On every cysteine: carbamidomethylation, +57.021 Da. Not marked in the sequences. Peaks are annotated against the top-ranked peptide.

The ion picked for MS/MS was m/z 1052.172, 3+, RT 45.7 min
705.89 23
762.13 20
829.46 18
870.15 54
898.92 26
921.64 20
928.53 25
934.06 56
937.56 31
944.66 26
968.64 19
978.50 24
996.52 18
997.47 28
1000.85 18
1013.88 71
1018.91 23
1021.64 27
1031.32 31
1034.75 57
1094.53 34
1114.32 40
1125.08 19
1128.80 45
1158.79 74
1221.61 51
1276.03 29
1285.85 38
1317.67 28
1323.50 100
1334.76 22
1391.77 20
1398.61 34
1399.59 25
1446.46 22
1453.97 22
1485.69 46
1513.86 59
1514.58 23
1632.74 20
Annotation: b13^2 (762.13) | b7 (829.46) | b15-H2O^2 (870.15) | b8 (928.53) | y16^2 (934.06) | y8 (968.64) | b17^2 (1000.85) | y17^2 (1013.88) | y19^2 (1114.32) | b10 (1128.80) | b20^2 (1158.79) | b23^2 (1323.50) | y23^2 (1334.76) | y24^2 (1391.77) | y12 (1398.61) | y12+i (1399.59) | y13 (1485.69) | y26^2 (1513.86) | y14 (1632.74)
Proposed peptide: KMINVQDVAECPHFSPFADELTDYVTK, probability 0.99
Elemental formula: C140H212N34O45S2; Theoretical neutral mass: 3153.4787 Da; Matched intensity: 56%; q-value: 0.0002; Taxon: Rattus norvegicus; Residues whose order the peaks leave open: M2-I3, V5-D7, A9-E10, P12-H13, P16-F17, A18-D19, L21-D23, Y24-K27

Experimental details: The biological source of the sample is Rattus norvegicus. Sample conditions: strain: Brown Norway; material: retina. Digestion protease: trypsin. Instrument = LTQ Orbitrap Velos. Fragment tolerance: 0.5 m/z.